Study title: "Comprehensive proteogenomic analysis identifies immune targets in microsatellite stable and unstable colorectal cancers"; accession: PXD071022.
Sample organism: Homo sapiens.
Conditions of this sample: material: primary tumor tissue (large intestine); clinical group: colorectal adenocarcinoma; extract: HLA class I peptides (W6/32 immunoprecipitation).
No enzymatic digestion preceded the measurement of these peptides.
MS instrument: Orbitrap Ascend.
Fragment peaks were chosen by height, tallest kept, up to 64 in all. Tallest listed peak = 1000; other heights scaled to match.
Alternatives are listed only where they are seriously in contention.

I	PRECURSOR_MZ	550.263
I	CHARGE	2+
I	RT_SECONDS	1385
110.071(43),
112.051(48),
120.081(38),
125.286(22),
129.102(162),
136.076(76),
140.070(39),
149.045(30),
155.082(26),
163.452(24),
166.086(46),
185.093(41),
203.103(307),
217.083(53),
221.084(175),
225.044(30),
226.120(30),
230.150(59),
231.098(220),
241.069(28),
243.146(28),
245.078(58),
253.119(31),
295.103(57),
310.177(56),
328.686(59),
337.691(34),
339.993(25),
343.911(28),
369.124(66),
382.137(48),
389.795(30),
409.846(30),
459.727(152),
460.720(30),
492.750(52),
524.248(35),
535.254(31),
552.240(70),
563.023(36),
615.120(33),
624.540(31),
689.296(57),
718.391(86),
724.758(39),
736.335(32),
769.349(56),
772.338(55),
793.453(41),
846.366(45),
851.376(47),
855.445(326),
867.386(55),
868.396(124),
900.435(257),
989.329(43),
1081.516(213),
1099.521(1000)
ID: DEHGLHTKY
Confidence in the match: 99%
Chemical formula: C48H70N14O16
Calculated mass: 1098.5094 Da
Share of listed intensity explained: 49%
Source protein: E3 ubiquitin ligase TRAF3IP2 (TRAF3IP2, O43734)
Species: Homo sapiens
Peak labels: 1099.52 is precursor | 855.45 is y7 | 900.44 is b8-18 | 459.73 is b8^2 | 718.39 is y6 | 136.08 is imm(Y) | 552.24 is b5 | 245.08 is b2 | 689.30 is b6 | 310.18 is y2 | 772.34 is b7-18 | 217.08 is a2 | 492.75 is y8^2 | 382.14 is b3 | 110.07 is imm(H) | 524.25 is a5